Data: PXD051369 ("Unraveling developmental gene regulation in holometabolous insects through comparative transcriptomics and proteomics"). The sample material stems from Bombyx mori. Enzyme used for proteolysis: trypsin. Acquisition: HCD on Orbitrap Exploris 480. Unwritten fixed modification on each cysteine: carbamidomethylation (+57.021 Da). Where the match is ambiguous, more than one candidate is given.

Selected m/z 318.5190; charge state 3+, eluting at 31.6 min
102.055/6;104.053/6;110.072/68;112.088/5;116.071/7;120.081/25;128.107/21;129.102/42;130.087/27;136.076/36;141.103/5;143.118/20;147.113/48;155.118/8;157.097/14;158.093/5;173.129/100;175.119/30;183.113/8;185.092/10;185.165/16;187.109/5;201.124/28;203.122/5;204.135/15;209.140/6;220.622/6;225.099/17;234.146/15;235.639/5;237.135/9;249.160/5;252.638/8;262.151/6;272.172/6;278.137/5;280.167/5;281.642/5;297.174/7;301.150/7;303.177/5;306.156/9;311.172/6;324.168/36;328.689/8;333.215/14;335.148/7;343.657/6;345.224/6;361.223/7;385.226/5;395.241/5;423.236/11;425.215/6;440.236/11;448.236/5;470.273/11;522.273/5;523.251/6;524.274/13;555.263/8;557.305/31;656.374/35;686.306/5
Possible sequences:
  PSLVSHVSK: 0.99
Mods: none
Calculated monoisotopic mass: 952.5342 Da
Precursor error: +1.0 ppm
Bonds covered: 7 of 8
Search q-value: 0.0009
Precursor neutral mass: 952.535 Da
Peaks accounted for:
imm H: 110.072
y1-H2O: 129.102
y1-NH3: 130.087
y1: 147.113
a2: 157.097
b2: 185.092
y2: 234.146
y4^2: 235.639
b3-H2O: 280.167
int(VSH-H2O): 306.156
b6^2: 311.172
int(VSH): 324.168
y6^2: 328.689
y3: 333.215
int(VSHV): 423.236
y4: 470.273
y5: 557.305
y6: 656.374